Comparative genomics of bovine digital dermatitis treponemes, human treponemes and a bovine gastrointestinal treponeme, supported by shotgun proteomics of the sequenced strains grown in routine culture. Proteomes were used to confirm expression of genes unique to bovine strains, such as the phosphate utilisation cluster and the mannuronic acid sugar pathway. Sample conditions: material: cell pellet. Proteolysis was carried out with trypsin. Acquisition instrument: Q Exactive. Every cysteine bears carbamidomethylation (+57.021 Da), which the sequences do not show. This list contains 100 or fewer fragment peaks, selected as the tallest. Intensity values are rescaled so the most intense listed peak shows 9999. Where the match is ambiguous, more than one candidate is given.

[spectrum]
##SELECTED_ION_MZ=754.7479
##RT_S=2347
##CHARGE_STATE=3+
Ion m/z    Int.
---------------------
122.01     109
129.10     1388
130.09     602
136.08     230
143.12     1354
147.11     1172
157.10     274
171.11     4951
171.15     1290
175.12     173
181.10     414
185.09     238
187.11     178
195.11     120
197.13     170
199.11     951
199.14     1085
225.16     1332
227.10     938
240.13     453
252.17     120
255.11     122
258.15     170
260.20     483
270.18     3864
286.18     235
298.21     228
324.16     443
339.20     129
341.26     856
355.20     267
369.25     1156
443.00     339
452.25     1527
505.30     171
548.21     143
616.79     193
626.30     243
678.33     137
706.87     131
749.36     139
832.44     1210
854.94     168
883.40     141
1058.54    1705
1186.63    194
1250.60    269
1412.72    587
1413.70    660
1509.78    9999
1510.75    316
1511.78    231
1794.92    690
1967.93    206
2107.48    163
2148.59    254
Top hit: VAVVVSPTPPEKPEPETSSAIK
P(correct): 0.99
Modified residues: none
Theoretical neutral mass: 2261.2155 Da
Precursor mass error: +2.8 ppm
Intensity explained: 87%
Measured neutral mass: 2261.222 Da
Residues the ladder does not order: V1-A2, S6-T8, P10-E11, P13-E14, P15-T17, S18-A20
Labelled peaks: 129.10: y1-H2O, 130.09: y1-NH3, 143.12: a2, 147.11: y1, 157.10: int. SP-CO, 171.11: b2, 171.15: int. VV-CO, 181.10: int. PT-H2O, 185.09: int. SP, 187.11: int. VS, 195.11: int. PP, 199.11: int. PT, 199.14: int. VV, 227.10: int. PE, 240.13: int. EK-H2O, 252.17: b3-H2O, 258.15: int. EK, 260.20: y2, 270.18: b3, 286.18: int. VVS, 298.21: int. VVV, 324.16: int. PPE, 341.26: a4, 355.20: int. PEK, 369.25: b4, 452.25: int. PPEK, 505.30: y5, 706.87: y13++, 832.44: y8, 1058.54: y10, 1186.63: y11, 1412.72: y13, 1509.78: y14, 1794.92: y17